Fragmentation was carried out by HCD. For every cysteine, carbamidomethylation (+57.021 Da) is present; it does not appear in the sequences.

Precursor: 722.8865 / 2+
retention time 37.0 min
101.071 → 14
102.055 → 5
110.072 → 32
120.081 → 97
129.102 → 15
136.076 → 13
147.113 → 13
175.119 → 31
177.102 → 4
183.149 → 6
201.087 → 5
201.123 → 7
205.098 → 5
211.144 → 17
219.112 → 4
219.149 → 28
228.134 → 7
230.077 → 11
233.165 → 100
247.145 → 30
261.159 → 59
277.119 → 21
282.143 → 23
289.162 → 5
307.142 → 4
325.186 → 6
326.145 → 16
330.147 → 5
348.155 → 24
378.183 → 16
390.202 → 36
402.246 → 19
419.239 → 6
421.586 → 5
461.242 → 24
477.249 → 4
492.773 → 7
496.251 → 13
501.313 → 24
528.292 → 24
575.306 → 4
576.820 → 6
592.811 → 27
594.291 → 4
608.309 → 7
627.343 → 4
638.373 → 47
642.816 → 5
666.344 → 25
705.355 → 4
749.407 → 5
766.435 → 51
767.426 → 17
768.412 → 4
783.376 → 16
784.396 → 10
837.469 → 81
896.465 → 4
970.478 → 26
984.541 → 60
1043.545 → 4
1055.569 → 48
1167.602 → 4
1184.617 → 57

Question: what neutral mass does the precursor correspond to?
A neutral mass of 1443.758 Da follows from (m/z − 1.00728) × 2.

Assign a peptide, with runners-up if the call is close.
LFEAFAQHVLNR
Estimated probability: 99%

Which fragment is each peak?
101.071 Q immonium, 102.055 E immonium, 110.072 H immonium, 120.081 F immonium, 175.119 y1, 201.087 int EA, 219.112 int AF, 228.134 int LN, 233.165 a2, 261.159 b2, 277.119 int FE, 289.162 y2, 330.147 int FEA-H2O, 348.155 int FEA, 390.202 b3, 402.246 y3, 419.239 y7++, 461.242 b4, 492.773 y8++, 501.313 y4, 528.292 y9++, 592.811 y10++, 608.309 b5, 638.373 y5, 666.344 y11++, 749.407 y6-NH3, 766.435 y6, 837.469 y7, 984.541 y8, 1055.569 y9, 1167.602 y10-NH3, 1184.617 y10

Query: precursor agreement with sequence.
Theoretical m/z = 722.8884, thus error = -2.7 ppm.